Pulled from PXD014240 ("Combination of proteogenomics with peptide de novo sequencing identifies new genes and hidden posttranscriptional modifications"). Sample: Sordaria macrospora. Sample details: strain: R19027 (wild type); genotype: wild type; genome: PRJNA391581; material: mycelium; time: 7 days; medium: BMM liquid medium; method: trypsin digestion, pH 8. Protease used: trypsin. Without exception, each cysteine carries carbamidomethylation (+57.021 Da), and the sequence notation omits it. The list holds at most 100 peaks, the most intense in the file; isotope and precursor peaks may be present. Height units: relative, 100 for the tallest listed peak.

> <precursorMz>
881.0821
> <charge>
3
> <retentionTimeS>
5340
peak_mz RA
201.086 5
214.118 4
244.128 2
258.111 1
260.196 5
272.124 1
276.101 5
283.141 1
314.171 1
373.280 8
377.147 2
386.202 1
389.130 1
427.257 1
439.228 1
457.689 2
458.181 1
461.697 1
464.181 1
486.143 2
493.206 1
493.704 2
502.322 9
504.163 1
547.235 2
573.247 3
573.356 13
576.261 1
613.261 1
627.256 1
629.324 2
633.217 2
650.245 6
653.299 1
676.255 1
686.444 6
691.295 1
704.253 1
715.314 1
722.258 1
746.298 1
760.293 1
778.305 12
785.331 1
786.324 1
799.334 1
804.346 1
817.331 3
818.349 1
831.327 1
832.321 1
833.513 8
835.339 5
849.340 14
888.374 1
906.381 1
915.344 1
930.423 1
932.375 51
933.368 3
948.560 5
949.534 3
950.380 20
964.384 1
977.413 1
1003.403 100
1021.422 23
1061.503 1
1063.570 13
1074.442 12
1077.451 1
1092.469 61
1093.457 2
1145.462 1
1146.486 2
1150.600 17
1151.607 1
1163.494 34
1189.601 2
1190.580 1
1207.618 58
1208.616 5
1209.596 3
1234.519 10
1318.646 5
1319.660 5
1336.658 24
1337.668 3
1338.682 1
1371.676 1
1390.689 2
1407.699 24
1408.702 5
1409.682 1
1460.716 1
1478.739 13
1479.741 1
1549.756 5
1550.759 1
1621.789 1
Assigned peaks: 260.20 (y2) | 373.28 (y3) | 502.32 (y4) | 573.36 (y5) | 686.44 (y6) | 833.51 (y7) | 1063.57 (y9) | 1150.60 (y10) | 1207.62 (y11) | 1336.66 (y12) | 1407.70 (y13) | 1478.74 (y14) | 1549.76 (y15) | 276.10 (b2) | 377.15 (b3) | 464.18 (b4) | 650.25 (b6) | 778.31 (b7) | 849.34 (b8) | 950.38 (b9) | 1021.42 (b10) | 1092.47 (b11) | 1163.49 (b12) | 1234.52 (b13) | 1189.60 (y11-H2O) | 1190.58 (y11-NH3) | 1318.65 (y12-H2O) | 1390.69 (y13-NH3) | 1460.72 (y14-H2O) | 633.22 (b6-NH3) | 760.29 (b7-H2O) | 831.33 (b8-H2O) | 932.38 (b9-H2O) | 1003.40 (b10-H2O) | 1074.44 (b11-H2O) | 1146.49 (b12-NH3) | 201.09 (int. AE) | 214.12 (int. AAA) | 244.13 (int. ATA) | 258.11 (int. EQ) | 272.12 (int. AAE) | 314.17 (int. LAE) | 389.13 (int. EGSD) | 427.26 (int. LAEL) | 1151.61 (y10 isotope) | 1208.62 (y11 isotope) | 1319.66 (y12-H2O isotope) | 1337.67 (y12 isotope) | 1338.68 (y12 2nd isotope) | 1408.70 (y13 isotope) | 1479.74 (y14 isotope) | 1550.76 (y15 isotope)
Peptide: M[Oxidation]QTSGEQATAAAAAEGSDDFLAELLK
Assignment confidence: very high
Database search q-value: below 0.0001
Protein: PEX19 protein (SMACR_05585, A0A8S8ZGQ8)
Residues: 177-202
Neutral mass: 2640.224 Da
Order not shown by the fragments: M1-Q2, G5-E6, L25-K26